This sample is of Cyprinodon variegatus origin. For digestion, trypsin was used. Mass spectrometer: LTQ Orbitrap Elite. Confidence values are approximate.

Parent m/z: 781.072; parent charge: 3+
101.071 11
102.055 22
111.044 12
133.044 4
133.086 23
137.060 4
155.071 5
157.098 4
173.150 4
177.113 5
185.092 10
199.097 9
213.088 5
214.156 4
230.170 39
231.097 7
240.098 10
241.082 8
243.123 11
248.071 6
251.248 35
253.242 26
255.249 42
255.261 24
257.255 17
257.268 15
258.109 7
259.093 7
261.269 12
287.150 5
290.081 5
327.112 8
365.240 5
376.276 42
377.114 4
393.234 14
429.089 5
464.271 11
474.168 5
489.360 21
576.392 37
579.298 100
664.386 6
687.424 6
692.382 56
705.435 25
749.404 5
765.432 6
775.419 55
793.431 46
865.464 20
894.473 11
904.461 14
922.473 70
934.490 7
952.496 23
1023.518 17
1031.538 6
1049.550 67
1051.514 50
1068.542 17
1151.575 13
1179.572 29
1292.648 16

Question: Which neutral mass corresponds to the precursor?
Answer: By the relation M = (m/z − 1.00728) × 3, M is 2340.194 Da.

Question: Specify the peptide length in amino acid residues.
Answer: Residue count: 16.

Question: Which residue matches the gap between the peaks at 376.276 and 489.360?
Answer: gap=113.084; residue=leucine or isoleucine (L/I); residue mass=113.084

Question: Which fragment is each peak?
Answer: 579.298 = b3, 922.473 = b6, 1049.550 = y7, 692.382 = b4, 775.419 = b5-H2O, 1051.514 = b7, 793.431 = b5, 376.276 = y1, 230.170 = whole tag, 576.392 = y3, 1179.572 = b8, 705.435 = y4, 952.496 = y6, 102.055 = imm. E, 489.360 = y2, 865.464 = y5, 1023.518 = a7, 1292.648 = b9, 393.234 = b1, 904.461 = b6-H2O, 1151.575 = a8, 464.271 = b2, 894.473 = a6, 101.071 = imm. Q, 185.092 = int(PS), 240.098 = int(EQ-H2O), 241.082 = int(EE-H2O), 231.097 = int(TE), 259.093 = int(EE), 258.109 = int(EQ), 934.490 = y6-H2O, 248.071 = int(SC[+57.0215]), 664.386 = a4, 765.432 = a5, 1031.538 = y7-H2O, 687.424 = y4-H2O, 213.088 = int(TE-H2O), 474.168 = int(PSC[+57.0215]E), 290.081 = int(C[+57.0215]E), 365.240 = a1, 157.098 = int(PS-CO), 133.044 = imm. C(cam), 377.114 = int(SC[+57.0215]E)

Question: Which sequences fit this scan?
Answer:
* [+229.1629]-YADLTEEQLPSC[+57.0215]ESLK[+229.1629], 0.99